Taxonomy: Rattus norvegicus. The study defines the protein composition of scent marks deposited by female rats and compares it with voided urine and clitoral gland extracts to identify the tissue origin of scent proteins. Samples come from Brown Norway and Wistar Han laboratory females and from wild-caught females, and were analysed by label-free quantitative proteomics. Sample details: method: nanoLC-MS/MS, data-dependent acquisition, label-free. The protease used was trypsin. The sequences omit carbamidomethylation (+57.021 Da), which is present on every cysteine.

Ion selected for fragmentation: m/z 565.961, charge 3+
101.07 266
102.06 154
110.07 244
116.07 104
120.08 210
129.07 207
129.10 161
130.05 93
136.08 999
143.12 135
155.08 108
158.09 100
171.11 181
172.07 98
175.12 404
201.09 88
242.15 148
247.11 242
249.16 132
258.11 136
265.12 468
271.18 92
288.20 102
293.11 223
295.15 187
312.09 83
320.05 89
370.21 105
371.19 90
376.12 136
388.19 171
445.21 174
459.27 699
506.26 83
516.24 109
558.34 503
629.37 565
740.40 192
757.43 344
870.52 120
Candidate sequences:
* EYLGAEYLQAVGNIR (very high)
Modified residues: none; Formula: C76H118N20O24; Calculated monoisotopic mass: 1694.8628 Da; Bond coverage: 8 of 14; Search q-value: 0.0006; Measured neutral mass: 1694.861 Da
Fragment matches:
Q immonium	101.07
a1	102.06
internal GA	129.07
Y immonium	136.08
internal LG-CO	143.12
y1-NH3	158.09
internal LG	171.11
internal GN	172.07
y1	175.12
internal AE	201.09
internal LQ	242.15
internal GAE	258.11
a2	265.12
y2-NH3	271.18
y2	288.20
b2	293.11
internal LGAE	371.19
b3-H2O	388.19
b4-H2O	445.21
y4	459.27
b5-H2O	516.24
y5	558.34
y6	629.37
y7-NH3	740.40
y7	757.43
y8	870.52